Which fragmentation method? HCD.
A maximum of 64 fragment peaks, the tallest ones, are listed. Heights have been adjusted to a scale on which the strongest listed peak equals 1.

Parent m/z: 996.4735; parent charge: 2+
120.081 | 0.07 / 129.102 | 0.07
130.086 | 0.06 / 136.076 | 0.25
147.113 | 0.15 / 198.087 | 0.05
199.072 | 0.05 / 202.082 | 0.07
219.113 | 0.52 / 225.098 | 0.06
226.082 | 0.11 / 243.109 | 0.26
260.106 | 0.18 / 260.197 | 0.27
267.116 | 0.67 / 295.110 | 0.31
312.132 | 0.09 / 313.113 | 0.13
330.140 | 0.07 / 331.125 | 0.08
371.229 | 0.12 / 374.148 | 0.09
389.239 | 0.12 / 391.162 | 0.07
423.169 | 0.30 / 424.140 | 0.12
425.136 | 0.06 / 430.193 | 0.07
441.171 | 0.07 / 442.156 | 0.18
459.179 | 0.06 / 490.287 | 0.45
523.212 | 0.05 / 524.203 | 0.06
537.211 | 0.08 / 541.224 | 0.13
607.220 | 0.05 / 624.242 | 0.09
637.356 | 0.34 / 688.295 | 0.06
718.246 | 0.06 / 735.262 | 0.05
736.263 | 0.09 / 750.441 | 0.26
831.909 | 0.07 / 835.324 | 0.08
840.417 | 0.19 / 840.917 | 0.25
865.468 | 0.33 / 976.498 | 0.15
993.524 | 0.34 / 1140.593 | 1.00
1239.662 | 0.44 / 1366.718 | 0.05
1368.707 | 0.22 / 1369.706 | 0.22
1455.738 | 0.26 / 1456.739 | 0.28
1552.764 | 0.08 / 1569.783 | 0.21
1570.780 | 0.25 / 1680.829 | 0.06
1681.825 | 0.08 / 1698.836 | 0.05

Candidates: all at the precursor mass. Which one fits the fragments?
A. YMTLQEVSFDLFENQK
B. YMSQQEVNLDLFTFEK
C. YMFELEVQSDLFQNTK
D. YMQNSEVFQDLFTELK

D, namely YMQNSEVFQDLFTELK. Matching b and y ions: 2 for A, 2 for B, 2 for C and 17 for D.

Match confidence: high
Assigned peaks: 120.08 [imm F] | 129.10 [y_1-H2O+] | 130.09 [y_1-NH3+] | 136.08 [imm Y] | 147.11 [y_1+] | 202.08 [int(NS)] | 243.11 [int(QN)] | 260.11 [int(MQ)] | 260.20 [y_2+] | 267.12 [a_2+] | 295.11 [b_2+] | 312.13 [int(QNS-H2O)] | 313.11 [int(NSE-H2O)] | 330.14 [int(QNS)] | 331.13 [int(NSE)] | 371.23 [y_3-H2O+] | 374.15 [int(MQN)] | 389.24 [y_3+] | 391.16 [int(FQD)] | 423.17 [b_3+] | 430.19 [int(NSEV)] | 490.29 [y_4+] | 537.21 [b_4+] | 607.22 [b_5-NH3+] | 624.24 [b_5+] | 637.36 [y_5+] | 736.26 [b_6-NH3+] | 750.44 [y_6+] | 835.32 [b_7-NH3+] | 840.42 [y_14-H2O++] | 840.92 [y_14-NH3++] | 865.47 [y_7+] | 976.50 [y_8-NH3+] | 993.52 [y_8+] | 1140.59 [y_9+] | 1239.66 [y_10+] | 1368.71 [y_11+] | 1369.71 [y_11+ iso1] | 1455.74 [y_12+] | 1456.74 [y_12+ iso1] | 1552.76 [y_13-NH3+] | 1569.78 [y_13+] | 1570.78 [y_13+ iso1]